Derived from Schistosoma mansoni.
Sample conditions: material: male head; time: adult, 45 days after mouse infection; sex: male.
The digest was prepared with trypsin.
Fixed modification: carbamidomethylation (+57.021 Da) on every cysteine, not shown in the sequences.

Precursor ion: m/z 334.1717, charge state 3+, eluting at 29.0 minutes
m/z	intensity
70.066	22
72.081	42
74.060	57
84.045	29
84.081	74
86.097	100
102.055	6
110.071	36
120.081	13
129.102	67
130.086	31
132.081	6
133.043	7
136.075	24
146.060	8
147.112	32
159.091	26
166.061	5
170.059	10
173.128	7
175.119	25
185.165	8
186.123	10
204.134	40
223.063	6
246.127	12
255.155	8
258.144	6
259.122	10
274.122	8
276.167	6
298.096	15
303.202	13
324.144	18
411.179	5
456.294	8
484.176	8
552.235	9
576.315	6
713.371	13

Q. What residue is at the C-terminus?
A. Lysine, symbol K.

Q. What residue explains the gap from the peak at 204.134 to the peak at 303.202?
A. Gap 99.068: valine (V), residue mass 99.068.

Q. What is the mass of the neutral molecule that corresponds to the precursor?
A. Multiplying (m/z − 1.00728) by 3 gives a neutral mass of 999.493 Da.

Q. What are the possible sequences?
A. TWHCIVGK (confidence 99%)

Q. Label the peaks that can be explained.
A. 72.08 is Imm-V; 74.06 is y1++; 84.08 is Imm-K-NH3; 86.10 is Imm-L/I; 110.07 is Imm-H; 129.10 is y1-H2O; 130.09 is y1-NH3; 133.04 is Imm-C(cam); 147.11 is y1; 159.09 is Imm-W; 186.12 is y2-H2O; 204.13 is y2; 246.13 is internal CI-CO; 274.12 is internal CI; 298.10 is internal HC; 303.20 is y3; 324.14 is internal WH; 411.18 is internal HCI; 484.18 is internal WHC; 576.32 is y5; 713.37 is y6

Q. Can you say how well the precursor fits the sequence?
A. Error -2.7 ppm vs. calculated m/z 334.1726.

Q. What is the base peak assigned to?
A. The identity of the m/z 86.097 peak is Imm-L/I: the immonium ion of leucine or isoleucine.